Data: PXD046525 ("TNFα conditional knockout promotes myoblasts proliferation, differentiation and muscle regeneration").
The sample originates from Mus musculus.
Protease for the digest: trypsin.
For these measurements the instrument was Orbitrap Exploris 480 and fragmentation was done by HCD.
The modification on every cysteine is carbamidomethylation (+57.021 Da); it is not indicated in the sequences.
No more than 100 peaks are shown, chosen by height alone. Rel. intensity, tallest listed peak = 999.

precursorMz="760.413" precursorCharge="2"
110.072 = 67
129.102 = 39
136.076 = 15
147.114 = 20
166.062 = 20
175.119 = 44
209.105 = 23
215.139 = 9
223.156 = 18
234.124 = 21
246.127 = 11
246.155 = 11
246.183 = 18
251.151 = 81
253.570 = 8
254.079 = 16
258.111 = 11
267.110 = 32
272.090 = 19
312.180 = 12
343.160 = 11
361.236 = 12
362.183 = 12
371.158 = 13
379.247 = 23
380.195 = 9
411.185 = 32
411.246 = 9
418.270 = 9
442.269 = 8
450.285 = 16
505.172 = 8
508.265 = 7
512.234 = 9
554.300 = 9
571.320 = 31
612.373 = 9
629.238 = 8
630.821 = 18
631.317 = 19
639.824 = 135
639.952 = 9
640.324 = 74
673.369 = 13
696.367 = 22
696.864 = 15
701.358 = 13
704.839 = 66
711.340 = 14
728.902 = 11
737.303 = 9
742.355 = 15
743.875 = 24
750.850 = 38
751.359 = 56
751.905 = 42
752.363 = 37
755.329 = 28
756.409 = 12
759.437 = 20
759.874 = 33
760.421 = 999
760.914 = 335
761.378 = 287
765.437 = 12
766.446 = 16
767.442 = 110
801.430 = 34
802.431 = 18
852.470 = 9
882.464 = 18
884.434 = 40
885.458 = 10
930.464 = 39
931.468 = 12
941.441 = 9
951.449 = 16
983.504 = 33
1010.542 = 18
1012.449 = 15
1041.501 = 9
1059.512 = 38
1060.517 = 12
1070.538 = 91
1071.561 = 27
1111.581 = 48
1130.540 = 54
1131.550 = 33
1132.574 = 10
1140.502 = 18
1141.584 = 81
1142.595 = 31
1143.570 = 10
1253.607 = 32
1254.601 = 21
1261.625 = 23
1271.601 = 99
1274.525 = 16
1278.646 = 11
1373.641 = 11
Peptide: KLHASVEALVCHR
Estimated confidence: 0.99
Elemental formula: C65H110N22O18S
Explained intensity: 44%
Backbone bonds with an ion: 9 of 12
Protein's organism: Mus musculus
Precursor neutral mass: 1518.811 Da
Peak labels:
m/z 110.072: immonium H
m/z 175.119: y1
m/z 312.180: y2
m/z 361.236: b3-H2O
m/z 379.247: b3
m/z 450.285: b4
m/z 630.821: y11-H2O(2+)
m/z 631.317: y11-NH3(2+)
m/z 639.824: y11(2+)
m/z 640.324: y11(2+)+i
m/z 696.367: y12(2+)
m/z 696.864: y12(2+)+i
m/z 751.905: p-NH3(2+)
m/z 760.421: p(2+)
m/z 765.437: b7
m/z 884.434: y7
m/z 983.504: y8
m/z 1070.538: y9
m/z 1141.584: y10
m/z 1142.595: y10+i
m/z 1261.625: y11-NH3
m/z 1278.646: y11
Looks chimeric with: LHCTQDPVPEAVR [z=2] - b2 251.151, b3 411.185, b4 512.234, y5 571.320, y7 767.442, y10 1111.581